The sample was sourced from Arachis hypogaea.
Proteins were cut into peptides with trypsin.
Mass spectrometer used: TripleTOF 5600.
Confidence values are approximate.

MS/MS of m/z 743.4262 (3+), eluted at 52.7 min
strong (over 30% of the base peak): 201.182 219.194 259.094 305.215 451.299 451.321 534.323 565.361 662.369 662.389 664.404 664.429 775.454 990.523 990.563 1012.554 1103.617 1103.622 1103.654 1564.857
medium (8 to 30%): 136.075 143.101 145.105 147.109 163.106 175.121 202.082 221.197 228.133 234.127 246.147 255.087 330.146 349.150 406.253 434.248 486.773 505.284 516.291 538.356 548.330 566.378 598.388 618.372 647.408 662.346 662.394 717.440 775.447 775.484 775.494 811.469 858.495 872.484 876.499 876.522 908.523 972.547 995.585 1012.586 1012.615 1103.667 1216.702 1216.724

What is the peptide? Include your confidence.
#1 (+304.21)-TQQITNLISNFVNK(+304.21) (0.99)

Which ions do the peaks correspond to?
451.32 = y1; 565.36 = y2; 664.43 = y3; 1012.59 = y6; 406.25 = b1; 534.32 = b2; 662.37 = b3; 775.45 = b4; 876.50 = b5; 990.56 = b6; 1103.62 = b7; 1216.72 = b8; 1564.86 = b11; 548.33 = y2-NH3; 647.41 = y3-NH3; 908.52 = y5-NH3; 775.45 = y11-NH3^2; 858.50 = b5-H2O; 972.55 = b6-H2O; 202.08 = SN internal; 228.13 = NL internal; 349.15 = SNF internal; 305.22 = whole tag

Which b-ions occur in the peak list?
b1, b2, b3, b4, b5, b6, b7, b8 and b11.

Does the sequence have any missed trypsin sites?
There are none.

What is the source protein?
Enhancer of mRNA-decapping protein 4 WD40 repeat region domain-containing protein (Ahy_B04g069650, A0A444ZD55), residues 1144 to 1157 (shared; other genes: 1).